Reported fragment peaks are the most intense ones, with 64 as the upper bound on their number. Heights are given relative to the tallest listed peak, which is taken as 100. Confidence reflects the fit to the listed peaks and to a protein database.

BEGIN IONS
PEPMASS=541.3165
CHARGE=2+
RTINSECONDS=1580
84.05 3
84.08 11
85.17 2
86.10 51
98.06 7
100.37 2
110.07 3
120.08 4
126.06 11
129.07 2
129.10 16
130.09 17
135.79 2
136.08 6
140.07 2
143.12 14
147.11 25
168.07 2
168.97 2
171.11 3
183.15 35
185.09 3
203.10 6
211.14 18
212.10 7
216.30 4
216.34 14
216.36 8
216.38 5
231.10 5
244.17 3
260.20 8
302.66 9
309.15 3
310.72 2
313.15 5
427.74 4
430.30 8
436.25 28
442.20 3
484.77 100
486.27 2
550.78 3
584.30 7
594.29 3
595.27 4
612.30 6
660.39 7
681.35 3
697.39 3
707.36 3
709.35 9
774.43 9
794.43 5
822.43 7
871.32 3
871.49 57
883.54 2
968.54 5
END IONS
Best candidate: IPPNTEGLLK
Confidence: firm
Theoretical neutral mass: 1080.6179 Da
Mass error: +0.5 ppm
Bond coverage: 8 of 9
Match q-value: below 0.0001
From protein: Calpain (EmuJ_000719700, A0A068YBR8)
Location: 484-493
Organism: Echinococcus multilocularis
Neutral mass: 1080.618 Da
Residues the ladder does not order: T5-E6
Peaks accounted for:
* 84.05 = Imm-E-H2O
* 84.08 = Imm-K-NH3
* 86.10 = Imm-L/I
* 129.10 = y1-H2O
* 130.09 = y1-NH3
* 143.12 = GL-CO internal
* 147.11 = y1
* 171.11 = GL internal
* 183.15 = a2
* 203.10 = TE-CO internal
* 211.14 = b2
* 212.10 = PN internal
* 231.10 = TE internal
* 260.20 = y2
* 309.15 = PPN internal
* 313.15 = PNT internal
* 427.74 = y8-NH3++
* 430.30 = y4
* 436.25 = y8++
* 442.20 = PNTE internal
* 484.77 = y9++
* 612.30 = PNTEGL internal
* 660.39 = y6
* 681.35 = a7
* 709.35 = b7
* 774.43 = y7
* 822.43 = b8
* 871.49 = y8
* 968.54 = y9

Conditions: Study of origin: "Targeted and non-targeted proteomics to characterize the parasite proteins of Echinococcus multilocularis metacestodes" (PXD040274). Source species: Echinococcus multilocularis. Recorded for this sample: material: metacestode vesicle tissue; method: nanoLC C18, Q Exactive, data-dependent label-free. Digestion: trypsin. Ions fragmented via HCD.